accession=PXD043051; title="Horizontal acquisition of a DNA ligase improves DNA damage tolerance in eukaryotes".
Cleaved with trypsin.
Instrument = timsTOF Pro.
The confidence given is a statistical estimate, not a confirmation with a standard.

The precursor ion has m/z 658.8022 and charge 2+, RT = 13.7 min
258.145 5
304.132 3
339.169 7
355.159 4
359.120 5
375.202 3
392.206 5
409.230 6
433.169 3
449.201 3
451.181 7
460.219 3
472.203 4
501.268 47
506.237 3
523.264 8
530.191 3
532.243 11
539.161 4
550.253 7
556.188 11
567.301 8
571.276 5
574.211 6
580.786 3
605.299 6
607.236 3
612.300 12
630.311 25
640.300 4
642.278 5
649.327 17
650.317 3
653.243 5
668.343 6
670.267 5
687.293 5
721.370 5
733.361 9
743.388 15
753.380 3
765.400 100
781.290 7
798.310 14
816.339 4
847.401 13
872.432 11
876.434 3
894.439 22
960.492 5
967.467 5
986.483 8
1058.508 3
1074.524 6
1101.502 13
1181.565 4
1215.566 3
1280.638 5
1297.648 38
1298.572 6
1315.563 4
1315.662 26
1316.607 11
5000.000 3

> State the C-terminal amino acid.
K = lysine.

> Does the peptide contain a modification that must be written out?
No, none to report.

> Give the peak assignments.
258.15 (y(2)-NH3), 355.16 (int PEQ), 359.12 (int NDE), 472.20 (int NDEL), 501.27 (y(4)), 574.21 (b(5)), 612.30 (y(5)-H2O), 630.31 (y(5)), 670.27 (b(6)-NH3), 687.29 (b(6)), 743.39 (y(6)), 816.34 (b(7)), 872.43 (y(7)), 1101.50 (y(9))

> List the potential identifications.
QSNDELEPEQK
Confidence: 0.98
Other candidates: none in contention

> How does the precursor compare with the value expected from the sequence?
A theoretical m/z of 658.8019 puts the error at +0.5 ppm.

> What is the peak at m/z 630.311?
The peak at m/z 630.311 is y(5): the last 5 residues (EPEQK), charge 1+.

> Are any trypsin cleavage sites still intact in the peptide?
No site was missed.

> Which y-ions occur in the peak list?
y4, y5, y6, y7 and y9.